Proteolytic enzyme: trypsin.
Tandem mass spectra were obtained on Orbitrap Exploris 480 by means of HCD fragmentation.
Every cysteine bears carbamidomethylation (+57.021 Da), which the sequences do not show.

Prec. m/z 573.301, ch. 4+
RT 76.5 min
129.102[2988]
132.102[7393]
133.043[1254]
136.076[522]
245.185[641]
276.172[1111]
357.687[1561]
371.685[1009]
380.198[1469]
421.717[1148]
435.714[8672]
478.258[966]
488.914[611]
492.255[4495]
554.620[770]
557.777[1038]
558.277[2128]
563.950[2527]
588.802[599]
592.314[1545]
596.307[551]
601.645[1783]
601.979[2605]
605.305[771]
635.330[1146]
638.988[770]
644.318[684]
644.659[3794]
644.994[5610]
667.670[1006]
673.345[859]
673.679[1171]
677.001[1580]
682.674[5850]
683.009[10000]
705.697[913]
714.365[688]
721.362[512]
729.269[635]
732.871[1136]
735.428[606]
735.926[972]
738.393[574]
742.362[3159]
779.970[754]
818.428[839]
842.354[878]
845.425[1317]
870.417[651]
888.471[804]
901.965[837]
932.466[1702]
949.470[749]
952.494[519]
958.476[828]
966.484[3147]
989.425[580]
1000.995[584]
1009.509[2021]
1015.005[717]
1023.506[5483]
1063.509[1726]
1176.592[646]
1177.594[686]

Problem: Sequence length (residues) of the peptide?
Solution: Its length is 19 residues.

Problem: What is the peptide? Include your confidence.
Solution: ADRVYHQLMGHRPQLENLL
P(correct): 0.99

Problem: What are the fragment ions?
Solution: y1 132.102; y2 245.185; b5 605.305; b6 742.362; b6^2 371.685; b7 870.417; b7^2 435.714; b8^2 492.255; b9^2 557.777; b12^2 732.871; b12^3 488.914; b14^2 845.425; b14^3 563.950; b15^2 901.965; b15^3 601.645; b16^2 966.484; b16^3 644.659; b17^2 1023.506; b17^3 682.674; a6 714.365; imm. Y 136.076; b15^3 iso1 601.979; b16^3 iso1 644.994; b17^3 iso1 683.009

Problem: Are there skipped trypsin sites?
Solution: Uncut after R3; total 1.